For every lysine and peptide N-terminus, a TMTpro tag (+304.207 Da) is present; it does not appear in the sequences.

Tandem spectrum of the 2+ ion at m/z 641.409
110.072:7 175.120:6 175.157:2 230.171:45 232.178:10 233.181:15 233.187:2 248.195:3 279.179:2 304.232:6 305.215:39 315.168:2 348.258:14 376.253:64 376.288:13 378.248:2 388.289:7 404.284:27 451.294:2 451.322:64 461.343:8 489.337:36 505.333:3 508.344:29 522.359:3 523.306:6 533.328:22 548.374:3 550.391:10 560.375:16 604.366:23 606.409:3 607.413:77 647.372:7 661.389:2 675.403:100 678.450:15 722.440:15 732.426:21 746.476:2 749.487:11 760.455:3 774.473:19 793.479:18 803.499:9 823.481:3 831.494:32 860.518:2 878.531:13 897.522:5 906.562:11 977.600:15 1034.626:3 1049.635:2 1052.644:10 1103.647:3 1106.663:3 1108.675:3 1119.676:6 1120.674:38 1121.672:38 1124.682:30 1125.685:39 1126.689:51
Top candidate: AIADGVK 98%
Calculated monoisotopic mass: 1280.7949 Da; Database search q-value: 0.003; From protein: Urocanate hydratase (Uroc1, Q8VC12); Residues: 475-481; Taxon: Mus musculus; Order not fixed by the main ion series: none
Peaks accounted for: 451.322 (y_1); 550.391 (y_2); 607.413 (y_3); 722.440 (y_4); 793.479 (y_5); 906.562 (y_6); 376.253 (b_1); 489.337 (b_2); 560.375 (b_3); 675.403 (b_4); 732.426 (b_5); 831.494 (b_6); 348.258 (a_1); 461.343 (a_2); 803.499 (a_6); 305.215 (cleaved tag)

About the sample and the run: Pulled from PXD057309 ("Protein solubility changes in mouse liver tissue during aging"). Organism of origin: Mus musculus. Sample conditions: run type: fraction series; material: liver; fraction: 40. Protein digestion was performed with trypsin. Data were collected with HCD fragmentation on Orbitrap Exploris 480.